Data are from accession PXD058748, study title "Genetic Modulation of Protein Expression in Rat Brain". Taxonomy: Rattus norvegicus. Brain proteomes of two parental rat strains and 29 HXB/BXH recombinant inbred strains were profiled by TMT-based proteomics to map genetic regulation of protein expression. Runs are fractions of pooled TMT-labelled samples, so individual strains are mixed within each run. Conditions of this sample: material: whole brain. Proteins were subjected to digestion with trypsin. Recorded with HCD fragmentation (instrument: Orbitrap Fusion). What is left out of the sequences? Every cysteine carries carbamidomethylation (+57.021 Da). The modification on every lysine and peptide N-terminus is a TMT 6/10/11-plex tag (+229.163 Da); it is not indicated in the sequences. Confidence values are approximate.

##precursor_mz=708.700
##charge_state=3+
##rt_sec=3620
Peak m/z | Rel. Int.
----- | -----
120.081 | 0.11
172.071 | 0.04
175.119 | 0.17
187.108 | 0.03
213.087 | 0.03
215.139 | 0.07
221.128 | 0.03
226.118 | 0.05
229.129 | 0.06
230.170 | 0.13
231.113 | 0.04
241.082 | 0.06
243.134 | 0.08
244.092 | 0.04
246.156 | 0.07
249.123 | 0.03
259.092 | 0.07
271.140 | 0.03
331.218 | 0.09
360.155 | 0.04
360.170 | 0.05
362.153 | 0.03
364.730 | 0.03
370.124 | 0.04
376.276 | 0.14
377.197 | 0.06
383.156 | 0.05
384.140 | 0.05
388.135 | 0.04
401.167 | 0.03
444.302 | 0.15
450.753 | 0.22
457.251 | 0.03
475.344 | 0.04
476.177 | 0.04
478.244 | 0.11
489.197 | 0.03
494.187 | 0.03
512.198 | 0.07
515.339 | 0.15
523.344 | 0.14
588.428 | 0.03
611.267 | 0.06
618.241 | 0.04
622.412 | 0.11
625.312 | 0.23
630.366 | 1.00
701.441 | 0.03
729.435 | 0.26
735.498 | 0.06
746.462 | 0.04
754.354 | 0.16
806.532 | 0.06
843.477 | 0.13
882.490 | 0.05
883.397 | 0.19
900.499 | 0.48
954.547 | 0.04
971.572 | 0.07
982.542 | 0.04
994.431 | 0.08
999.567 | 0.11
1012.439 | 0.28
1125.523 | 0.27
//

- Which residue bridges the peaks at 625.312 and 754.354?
  The gap equals 129.042 and corresponds to glutamate (E), which has a residue mass of 129.043.

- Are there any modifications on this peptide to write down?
  No, there is none to report.

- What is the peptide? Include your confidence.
  TLADVNGVIEEEFTMAR
Conf.: 0.99
Other contenders: none close

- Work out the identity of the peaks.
  imm. F (120.081); int(NG) (172.071); y1 (175.119); int(IE-CO) (215.139); int(FT-CO) (221.128); y2-NH3 (229.129); intact tag (230.170); y4-NH3++ (231.113); int(EE-H2O) (241.082); int(IE) (243.134); y2 (246.156); int(FT) (249.123); int(EE) (259.092); int(VNG) (271.140); b1 (331.218); y3-NH3 (360.170); int(EEE-H2O) (370.124); y3 (377.197); int(EEE) (388.135); b2 (444.302); y4 (478.244); b3 (515.339); y5 (625.312); b4 (630.366); a5 (701.441); b5 (729.435); y6 (754.354); b6 (843.477); b7-H2O (882.490); y7 (883.397); b7 (900.499); a8 (971.572); b8-NH3 (982.542); y8-H2O (994.431); b8 (999.567); y8 (1012.439); y9 (1125.523)

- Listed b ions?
  b1, b2, b3, b4, b5, b6, b7 and b8.

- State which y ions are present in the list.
  y1, y2, y3, y4, y5, y6, y7, y8 and y9.

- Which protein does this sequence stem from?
  Kinesin heavy chain isoform 5C (Kif5c, P56536), residues 571 to 587.

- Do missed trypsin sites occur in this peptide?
  Count: 0.